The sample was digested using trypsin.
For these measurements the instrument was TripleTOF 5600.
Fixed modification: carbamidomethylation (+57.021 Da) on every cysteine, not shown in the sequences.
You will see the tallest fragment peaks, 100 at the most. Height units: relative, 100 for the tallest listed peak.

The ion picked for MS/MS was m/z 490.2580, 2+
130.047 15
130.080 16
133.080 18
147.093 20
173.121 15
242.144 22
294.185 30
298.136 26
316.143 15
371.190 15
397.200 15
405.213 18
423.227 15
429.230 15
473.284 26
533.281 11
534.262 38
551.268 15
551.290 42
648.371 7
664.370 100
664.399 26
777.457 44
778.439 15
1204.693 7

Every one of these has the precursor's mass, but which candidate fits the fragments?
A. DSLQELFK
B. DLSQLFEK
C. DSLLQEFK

C
Matched b and y fragment ions: 3 for A, 2 for B and 6 for C.

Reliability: 0.99
Fragment matches:
| m/z | ion |
|---|---|
| 664.370 | y5 |
| 777.457 | y6 |
| 551.290 | y4 |
| 534.262 | y4-NH3 |
| 294.185 | y2 |
| 298.136 | b3-H2O |
| 405.213 | y3-H2O |
| 423.227 | y3 |
| 429.230 | b4 |
| 533.281 | y4-H2O |